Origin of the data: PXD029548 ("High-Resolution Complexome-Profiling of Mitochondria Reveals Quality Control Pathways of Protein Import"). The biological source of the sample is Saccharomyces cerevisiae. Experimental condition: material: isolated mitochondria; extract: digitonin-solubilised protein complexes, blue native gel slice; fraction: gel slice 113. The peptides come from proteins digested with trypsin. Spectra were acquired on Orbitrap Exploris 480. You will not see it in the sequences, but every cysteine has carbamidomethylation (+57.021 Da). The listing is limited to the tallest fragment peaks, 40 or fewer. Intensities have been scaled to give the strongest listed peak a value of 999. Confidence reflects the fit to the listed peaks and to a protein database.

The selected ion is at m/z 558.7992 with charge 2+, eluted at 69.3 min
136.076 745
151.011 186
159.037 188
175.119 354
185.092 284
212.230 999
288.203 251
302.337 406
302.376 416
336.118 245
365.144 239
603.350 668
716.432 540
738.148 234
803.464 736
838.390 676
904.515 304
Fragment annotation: 175.119 (y1 +R), 288.203 (y2 +L), 603.350 (y5 +SVE), 716.432 (y6 +L), 803.464 (y7 +S), 904.515 (y8 +T), 185.092 (a2)
Best hit: DPTSLSVELR 0.99
Mods: none
Molecular formula: C47H81N13O18
Calculated monoisotopic mass: 1115.5823 Da
Precursor mass error: +1.4 ppm
Bonds covered: 6 of 9
Protein's organism: Saccharomyces cerevisiae
Neutral mass: 1115.584 Da